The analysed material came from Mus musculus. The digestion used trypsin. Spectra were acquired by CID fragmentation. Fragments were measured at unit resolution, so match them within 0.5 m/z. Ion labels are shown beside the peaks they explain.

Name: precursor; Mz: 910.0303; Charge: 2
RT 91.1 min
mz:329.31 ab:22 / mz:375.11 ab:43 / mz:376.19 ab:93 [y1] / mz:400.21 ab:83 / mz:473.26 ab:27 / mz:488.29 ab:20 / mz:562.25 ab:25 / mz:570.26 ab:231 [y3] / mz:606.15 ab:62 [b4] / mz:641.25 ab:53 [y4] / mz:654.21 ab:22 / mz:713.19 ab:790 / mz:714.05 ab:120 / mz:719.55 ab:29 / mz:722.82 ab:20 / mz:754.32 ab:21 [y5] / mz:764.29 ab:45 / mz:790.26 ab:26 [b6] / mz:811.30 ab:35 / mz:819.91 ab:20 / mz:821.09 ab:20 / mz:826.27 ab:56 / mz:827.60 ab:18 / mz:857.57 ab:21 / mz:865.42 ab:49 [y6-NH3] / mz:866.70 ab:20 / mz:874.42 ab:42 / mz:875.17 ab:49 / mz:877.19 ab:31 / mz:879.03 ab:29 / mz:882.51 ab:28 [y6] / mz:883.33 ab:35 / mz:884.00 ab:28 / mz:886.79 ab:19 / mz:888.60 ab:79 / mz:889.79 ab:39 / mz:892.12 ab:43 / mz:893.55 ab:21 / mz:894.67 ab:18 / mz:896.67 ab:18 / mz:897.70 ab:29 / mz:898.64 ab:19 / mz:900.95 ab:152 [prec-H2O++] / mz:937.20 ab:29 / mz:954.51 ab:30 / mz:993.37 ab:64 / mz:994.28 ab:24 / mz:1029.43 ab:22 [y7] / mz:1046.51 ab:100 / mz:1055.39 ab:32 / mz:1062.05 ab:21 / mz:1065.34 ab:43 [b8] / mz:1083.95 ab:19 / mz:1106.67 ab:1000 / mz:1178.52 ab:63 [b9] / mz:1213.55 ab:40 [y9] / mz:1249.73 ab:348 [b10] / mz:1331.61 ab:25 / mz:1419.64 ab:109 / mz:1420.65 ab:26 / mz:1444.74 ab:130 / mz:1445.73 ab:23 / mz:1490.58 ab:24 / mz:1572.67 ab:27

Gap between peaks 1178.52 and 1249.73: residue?
A difference of 71.21 is observed; it matches alanine (A), residue mass 71.04.

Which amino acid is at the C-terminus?
Lysine (K)

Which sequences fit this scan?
{"[TMT6plex]-GGFDLAFQLAPPK[TMT6plex]": "confident, 99%"}